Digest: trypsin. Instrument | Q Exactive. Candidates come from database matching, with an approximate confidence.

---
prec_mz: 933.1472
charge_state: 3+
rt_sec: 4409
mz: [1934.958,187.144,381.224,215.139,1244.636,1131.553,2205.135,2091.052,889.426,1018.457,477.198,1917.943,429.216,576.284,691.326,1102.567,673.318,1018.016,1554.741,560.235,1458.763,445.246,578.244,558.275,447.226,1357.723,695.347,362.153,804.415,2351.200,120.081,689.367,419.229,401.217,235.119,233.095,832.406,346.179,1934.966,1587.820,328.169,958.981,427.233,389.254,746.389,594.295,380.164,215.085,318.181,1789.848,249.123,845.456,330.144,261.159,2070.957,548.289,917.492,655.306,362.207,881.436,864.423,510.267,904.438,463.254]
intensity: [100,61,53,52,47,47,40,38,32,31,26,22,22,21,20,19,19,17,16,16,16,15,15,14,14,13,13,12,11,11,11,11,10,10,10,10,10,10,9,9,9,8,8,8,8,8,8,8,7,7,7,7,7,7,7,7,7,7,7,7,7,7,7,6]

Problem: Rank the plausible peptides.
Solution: TIMTFLGVPSYETIIIEGHNAEPHK
Estimated confidence: 0.99
Runners-up: none

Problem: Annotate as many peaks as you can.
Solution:
ion	m/z
F immonium	120.08
a2	187.14
MT-H2O internal	215.09
b2	215.14
MT internal	233.10
PH internal	235.12
TF internal	249.12
FL internal	261.16
a3	318.18
b3-H2O	328.17
b3	346.18
MTF-H2O internal	362.15
TFL internal	362.21
MTF internal	380.16
y3	381.22
a4	419.23
b4-H2O	429.22
b4	447.23
PSYE internal	477.20
y4	510.27
b5-H2O	576.28
PSYET internal	578.24
b5	594.30
b6-H2O	689.37
PSYETI internal	691.33
y6	695.35
b7-H2O	746.39
y7	832.41
b8-H2O	845.46
y8	889.43
y17-H2O++	958.98
y20++	1102.57
y10	1131.55
y11	1244.64
y12	1357.72
y13	1458.76
y14	1587.82
y17-NH3	1917.94
y17	1934.96
y19	2091.05
y21	2351.20

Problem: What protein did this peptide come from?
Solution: FMN-dependent NADH:quinone oxidoreductase (azoR, Q932K5), residues 165 to 189.

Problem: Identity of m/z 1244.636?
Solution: m/z 1244.636 is identified as y11, representing the last 11 residues (IIEGHNAEPHK), charge 1+.

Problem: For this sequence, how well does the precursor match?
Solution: Error +1.5 ppm vs. calculated m/z 933.1458.